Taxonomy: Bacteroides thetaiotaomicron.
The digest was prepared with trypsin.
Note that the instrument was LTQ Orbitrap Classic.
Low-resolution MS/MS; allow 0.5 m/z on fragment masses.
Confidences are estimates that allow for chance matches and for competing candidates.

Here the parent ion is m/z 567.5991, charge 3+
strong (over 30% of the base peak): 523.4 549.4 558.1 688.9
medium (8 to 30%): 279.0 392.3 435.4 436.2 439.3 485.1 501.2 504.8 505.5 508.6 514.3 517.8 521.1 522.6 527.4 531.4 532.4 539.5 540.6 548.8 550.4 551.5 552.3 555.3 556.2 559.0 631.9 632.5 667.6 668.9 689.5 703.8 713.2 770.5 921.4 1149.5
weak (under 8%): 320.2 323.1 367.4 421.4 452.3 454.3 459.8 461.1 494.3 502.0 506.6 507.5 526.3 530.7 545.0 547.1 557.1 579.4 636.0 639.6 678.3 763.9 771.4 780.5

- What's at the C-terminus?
  That is arginine (R).

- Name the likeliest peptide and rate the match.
  IYDDPDMALDLYTR (confidence 0.99)

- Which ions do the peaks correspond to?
    439.3 y3+
  667.6 y5+
  780.5 y6+
  549.4 y9++
  392.3 b3+
  921.4 b8+
  517.8 b9++
  1149.5 b10+
  631.9 b11++
  763.9 b13++
  421.4 y3-H2O+
  452.3 b8-H2O++
  713.2 y12++ or b12++